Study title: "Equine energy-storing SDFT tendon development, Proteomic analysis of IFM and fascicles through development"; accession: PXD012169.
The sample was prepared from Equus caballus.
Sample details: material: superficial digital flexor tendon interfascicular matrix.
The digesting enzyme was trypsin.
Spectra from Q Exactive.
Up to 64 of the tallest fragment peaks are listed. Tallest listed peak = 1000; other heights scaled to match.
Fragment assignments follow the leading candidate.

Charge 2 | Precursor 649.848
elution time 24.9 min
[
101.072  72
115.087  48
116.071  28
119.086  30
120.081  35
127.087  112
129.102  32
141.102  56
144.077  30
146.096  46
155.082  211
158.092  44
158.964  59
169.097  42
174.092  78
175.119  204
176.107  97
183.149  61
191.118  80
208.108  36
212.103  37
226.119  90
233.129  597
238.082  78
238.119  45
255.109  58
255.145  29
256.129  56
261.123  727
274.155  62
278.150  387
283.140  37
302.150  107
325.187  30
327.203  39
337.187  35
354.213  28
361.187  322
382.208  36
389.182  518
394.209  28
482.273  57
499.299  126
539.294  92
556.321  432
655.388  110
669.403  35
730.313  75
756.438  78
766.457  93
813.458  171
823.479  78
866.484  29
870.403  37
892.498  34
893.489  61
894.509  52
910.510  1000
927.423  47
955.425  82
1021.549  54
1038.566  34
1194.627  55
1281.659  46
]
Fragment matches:
- Q immonium, 101.072
- y1-NH3, 158.092
- y1, 175.119
- internal-QP, 226.119
- a2, 233.129
- b2, 261.123
- b3-CH4SO, 325.187
- internal-PKQ, 354.213
- y3, 361.187
- b3, 389.182
- y7, 813.458
- y8-H2O, 892.498
- y8-NH3, 893.489
- y8, 910.510
- y9-NH3, 1021.549
- y9, 1038.566
Call: M(+15.99)LQPVPKQEGR (confident, 98%)
Modifications: oxidation on M1
Molecular formula: C55H95N17O17S
Theoretical neutral mass: 1297.6813 Da
Bonds covered: 5 of 10
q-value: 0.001
Source protein: Snf2 related CREBBP activator protein (SRCAP, F7ALS5)
Location: 1004-1014
Residues the ladder does not order: M1-L2, V5-Q8, E9-G10
Likely interfering peptide: SGDRGEAGPAGPAGPIGPVGAR/3 at m/z 649.33, with y5 499.299, y6 556.321, y7 669.403, b8 730.313, y8 766.457, y9 823.479, y10 894.509, b11 955.425